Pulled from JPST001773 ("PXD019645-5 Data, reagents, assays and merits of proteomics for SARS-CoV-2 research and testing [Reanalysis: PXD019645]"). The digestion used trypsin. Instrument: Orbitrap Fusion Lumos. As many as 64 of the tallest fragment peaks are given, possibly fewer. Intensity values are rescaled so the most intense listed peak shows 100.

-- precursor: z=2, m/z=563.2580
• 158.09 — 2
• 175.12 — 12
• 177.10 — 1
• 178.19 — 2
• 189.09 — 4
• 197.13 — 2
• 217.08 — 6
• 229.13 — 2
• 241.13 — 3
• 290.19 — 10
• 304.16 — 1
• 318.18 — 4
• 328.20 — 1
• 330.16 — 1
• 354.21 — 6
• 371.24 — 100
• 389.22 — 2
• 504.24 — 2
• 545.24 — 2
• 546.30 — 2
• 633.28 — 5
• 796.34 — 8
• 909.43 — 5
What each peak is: 158.09 = y1-NH3; 175.12 = y1; 189.09 = a2; 217.08 = b2; 304.16 = y2; 330.16 = b3; 504.24 = y4; 633.28 = y5; 796.34 = y6; 909.43 = y7
Proposed peptides:
* SELYEAEER (confidence 0.99)
PTMs: none; Chemical formula: C47H72N12O20; Mass error: +2.5 ppm; Backbone bonds with an ion: 6 of 8; Neutral mass: 1124.501 Da; Stretches of unproven order: S1-E2, A6-E7